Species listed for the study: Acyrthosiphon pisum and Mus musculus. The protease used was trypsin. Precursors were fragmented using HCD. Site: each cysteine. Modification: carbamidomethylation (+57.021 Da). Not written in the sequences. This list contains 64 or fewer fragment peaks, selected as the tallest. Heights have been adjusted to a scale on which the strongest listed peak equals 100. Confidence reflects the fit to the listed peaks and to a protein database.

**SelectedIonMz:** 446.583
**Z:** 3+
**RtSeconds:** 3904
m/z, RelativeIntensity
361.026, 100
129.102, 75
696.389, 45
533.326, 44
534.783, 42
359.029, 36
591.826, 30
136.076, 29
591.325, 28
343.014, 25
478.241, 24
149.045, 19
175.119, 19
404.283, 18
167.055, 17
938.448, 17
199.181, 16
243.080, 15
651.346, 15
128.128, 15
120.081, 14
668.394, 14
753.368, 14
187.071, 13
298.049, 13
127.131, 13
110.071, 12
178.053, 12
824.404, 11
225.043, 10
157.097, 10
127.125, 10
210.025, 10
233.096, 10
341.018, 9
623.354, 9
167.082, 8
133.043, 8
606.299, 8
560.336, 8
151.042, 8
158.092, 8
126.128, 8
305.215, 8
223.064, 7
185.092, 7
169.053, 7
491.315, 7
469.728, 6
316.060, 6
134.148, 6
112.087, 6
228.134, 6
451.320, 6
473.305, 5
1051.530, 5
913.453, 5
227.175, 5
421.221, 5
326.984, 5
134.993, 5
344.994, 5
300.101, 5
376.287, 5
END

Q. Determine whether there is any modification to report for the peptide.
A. No modification to report.

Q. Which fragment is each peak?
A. 175.119 is y(1), 421.221 is y(6)^2, 478.241 is y(7)^2, 534.783 is y(8)^2, 591.325 is y(9)^2, 157.097 is b(2), 158.092 is y(1)-NH3, 606.299 is y(4)-NH3, 753.368 is y(5)-NH3, 824.404 is y(6)-NH3, 938.448 is y(7)-NH3, 469.728 is y(7)-NH3^2, 1051.530 is y(8)-NH3, 129.102 is a(2), 112.087 is immonium R-NH3, 120.081 is immonium F, 136.076 is immonium Y, 591.826 is y(9)^2 13C

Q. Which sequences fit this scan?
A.
  GVILNAFERYR	0.99

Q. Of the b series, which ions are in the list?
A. b2.

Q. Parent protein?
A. Meprin A subunit beta (Mep1b, Q61847, Mus musculus), residues 90 to 100.

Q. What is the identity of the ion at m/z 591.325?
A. That's y(9)^2 at m/z 591.325, in other words the last 9 residues (ILNAFERYR), charge 2+.

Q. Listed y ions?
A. y1, y6, y7, y8 and y9.